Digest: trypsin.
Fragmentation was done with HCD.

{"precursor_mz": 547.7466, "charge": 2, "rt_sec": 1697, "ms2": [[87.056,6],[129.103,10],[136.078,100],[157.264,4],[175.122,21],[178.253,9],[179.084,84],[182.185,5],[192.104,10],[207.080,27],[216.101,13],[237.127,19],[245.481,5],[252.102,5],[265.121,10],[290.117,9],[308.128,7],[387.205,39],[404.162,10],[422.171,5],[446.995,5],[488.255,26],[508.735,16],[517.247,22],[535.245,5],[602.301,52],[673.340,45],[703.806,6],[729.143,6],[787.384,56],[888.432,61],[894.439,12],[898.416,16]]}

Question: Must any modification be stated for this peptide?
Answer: Yes, the peptide has carbamylation on the N-terminus.

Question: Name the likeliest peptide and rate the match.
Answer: (+43.01)-YTNANTPDR - 0.90

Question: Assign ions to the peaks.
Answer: 175.122 is y1, 387.205 is y3, 488.255 is y4, 602.301 is y5, 673.340 is y6, 787.384 is y7, 888.432 is y8, 207.080 is b1, 308.128 is b2, 422.171 is b3, 290.117 is b2-H2O, 404.162 is b3-H2O, 179.084 is a1, 216.101 is internal TN, 87.056 is immonium N, 136.078 is immonium Y

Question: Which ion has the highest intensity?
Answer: That's immonium Y at m/z 136.078, in other words the immonium ion of tyrosine.

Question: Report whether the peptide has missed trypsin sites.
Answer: Count: 0.

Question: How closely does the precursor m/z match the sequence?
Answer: m/z calculated: 547.7467. Resulting error: -0.2 ppm.

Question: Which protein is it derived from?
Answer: Chymotrypsinogen A (P00766, Bos taurus), residues 146 to 154; the same sequence is also encoded elsewhere (other genes: 1).